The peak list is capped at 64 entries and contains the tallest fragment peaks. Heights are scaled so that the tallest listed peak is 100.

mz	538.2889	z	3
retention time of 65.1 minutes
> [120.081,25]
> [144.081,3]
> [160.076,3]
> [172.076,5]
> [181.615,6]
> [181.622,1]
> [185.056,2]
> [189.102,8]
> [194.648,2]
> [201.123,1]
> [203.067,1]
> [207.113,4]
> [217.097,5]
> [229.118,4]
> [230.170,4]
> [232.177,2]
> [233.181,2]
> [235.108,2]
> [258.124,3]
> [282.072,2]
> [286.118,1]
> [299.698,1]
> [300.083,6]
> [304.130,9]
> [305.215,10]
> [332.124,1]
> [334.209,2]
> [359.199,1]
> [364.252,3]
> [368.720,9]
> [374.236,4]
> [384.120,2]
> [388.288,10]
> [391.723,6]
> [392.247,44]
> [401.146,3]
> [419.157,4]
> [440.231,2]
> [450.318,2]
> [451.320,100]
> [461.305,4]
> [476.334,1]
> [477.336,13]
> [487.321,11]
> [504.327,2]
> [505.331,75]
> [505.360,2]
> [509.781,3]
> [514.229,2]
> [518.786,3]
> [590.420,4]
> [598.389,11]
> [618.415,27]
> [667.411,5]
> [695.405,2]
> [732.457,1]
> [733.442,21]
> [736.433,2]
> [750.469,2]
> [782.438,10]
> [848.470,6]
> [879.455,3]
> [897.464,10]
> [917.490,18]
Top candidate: (tmtpro)-SILDDS(ph)FK(tmtpro)
How sure: 0.99
Close rivals: -
Monoisotopic mass: 1611.8406 Da
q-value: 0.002
Protein's organism: Mus musculus
Observed mass: 1611.845 Da
Fragment assignments: y1 (451.320), b2 (505.331), b1 (392.247), b3 (618.415), imm F (120.081), b4 (733.442), b6-H3PO4 (917.490), a2 (477.336), y2 (598.389), b2-H2O (487.321), y4-H3PO4 (782.438), y5-H3PO4 (897.464), intact tag (305.215), b5 (848.470), y4-H3PO4^2 (391.723), y3-H3PO4 (667.411), a3 (590.420), int. LD (229.118), a1 (364.252), y3-H3PO4^2 (334.209), y2^2 (299.698), int. LD-CO (201.123)

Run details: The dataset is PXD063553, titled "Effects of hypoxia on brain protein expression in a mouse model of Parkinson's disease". The sample material stems from Mus musculus. Sample details: strain: C57BL/6J; material: substantia nigra; extract: phosphopeptide enrichment (Fe-NTA); method: TMTpro multiplex, Orbitrap LC-MS/MS; mixed conditions: alpha-synuclein monomer or preformed fibril injection, normoxia (21% oxygen) or hypoxia (11% oxygen). The protease used was trypsin. The fragments were produced by HCD.